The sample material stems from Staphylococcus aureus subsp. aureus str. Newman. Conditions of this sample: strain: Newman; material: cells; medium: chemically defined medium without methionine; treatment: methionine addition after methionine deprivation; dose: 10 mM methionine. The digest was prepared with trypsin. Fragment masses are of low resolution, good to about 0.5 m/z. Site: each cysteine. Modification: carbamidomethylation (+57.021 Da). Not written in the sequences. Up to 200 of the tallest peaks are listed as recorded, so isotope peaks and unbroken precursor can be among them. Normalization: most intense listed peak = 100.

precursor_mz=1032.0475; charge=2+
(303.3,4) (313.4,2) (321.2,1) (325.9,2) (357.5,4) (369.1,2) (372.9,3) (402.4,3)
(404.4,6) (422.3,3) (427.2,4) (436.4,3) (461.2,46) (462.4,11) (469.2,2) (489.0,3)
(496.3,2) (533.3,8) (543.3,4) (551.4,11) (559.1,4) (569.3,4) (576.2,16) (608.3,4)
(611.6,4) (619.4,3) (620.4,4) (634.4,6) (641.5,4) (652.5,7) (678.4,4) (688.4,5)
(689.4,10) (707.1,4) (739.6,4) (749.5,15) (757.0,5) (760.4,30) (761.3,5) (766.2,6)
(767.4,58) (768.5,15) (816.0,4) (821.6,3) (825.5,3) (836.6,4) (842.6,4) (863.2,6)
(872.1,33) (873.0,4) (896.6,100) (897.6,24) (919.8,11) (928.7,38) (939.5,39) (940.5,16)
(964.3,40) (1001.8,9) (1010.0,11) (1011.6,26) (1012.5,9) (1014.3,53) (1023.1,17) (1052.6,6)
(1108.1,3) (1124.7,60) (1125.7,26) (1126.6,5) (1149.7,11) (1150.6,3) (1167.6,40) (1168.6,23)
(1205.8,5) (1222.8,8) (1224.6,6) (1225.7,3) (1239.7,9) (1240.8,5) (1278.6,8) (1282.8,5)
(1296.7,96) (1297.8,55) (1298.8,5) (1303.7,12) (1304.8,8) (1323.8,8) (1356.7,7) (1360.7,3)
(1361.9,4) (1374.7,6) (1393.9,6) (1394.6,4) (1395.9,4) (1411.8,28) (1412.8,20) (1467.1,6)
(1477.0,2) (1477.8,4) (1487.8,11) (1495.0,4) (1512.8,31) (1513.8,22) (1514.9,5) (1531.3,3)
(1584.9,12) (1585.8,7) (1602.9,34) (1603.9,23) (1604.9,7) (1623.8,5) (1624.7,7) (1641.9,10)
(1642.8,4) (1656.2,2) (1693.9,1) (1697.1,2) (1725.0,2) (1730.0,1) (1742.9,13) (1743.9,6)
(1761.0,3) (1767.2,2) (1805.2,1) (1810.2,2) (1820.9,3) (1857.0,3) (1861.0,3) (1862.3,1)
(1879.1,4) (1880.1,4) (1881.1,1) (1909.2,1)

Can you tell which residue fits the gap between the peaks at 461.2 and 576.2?
The residue mass of aspartate (D) is 115.0, which matches the gap of 115.0.

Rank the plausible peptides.
* K(+8.01)ALTETDGDIDK(+8.01)AIDYLR(+10.01) 0.99

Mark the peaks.
  896.6 y7
  1296.7 y11
  1124.7 y9
  767.4 b7
  1297.8 y11 M+1
  461.2 y3
  964.3 y17^2
  1167.6 b11
  939.5 b9
  928.7 y16^2
  1602.9 b15
  872.1 y15^2
  1512.8 y13
  760.4 y6
  1411.8 y12
  1011.6 y8
  1125.7 y9 M+1
  897.6 y7 M+1
  1603.9 b15 M+1
  1168.6 b11 M+1
  1513.8 y13 M+1
  1412.8 y12 M+1
  1023.1 prec-H2O^2
  940.5 b9 M+1
  576.2 y4
  749.5 b7-H2O
  768.5 b7 M+1
  1742.9 y15
  1584.9 b15-H2O
  1303.7 b12
  462.4 y3 M+1
  551.4 b5
  1149.7 b11-H2O
  1487.8 b14
  689.4 y5
  1641.9 y14
  1239.7 y10
  1012.5 y8 M+1
  1304.8 b12 M+1
  533.3 b5-H2O
  1356.7 b13-H2O
  652.5 b6
  1374.7 b13
  404.4 b4-H2O
  1052.6 b10
  634.4 b6-H2O
  1743.9 y15 M+1
  757.0 y13^2
  1623.8 y14-H2O
  761.3 y6 M+1
  1240.8 y10 M+1
  1880.1 b17 M+1
  303.3 b3-H2O
  1642.8 y14 M+1
  620.4 y10^2
  1879.1 b17
  1861.0 b17-H2O
  422.3 b4

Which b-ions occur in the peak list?
b4, b5, b6, b7, b9, b10, b11, b12, b13, b14, b15 and b17.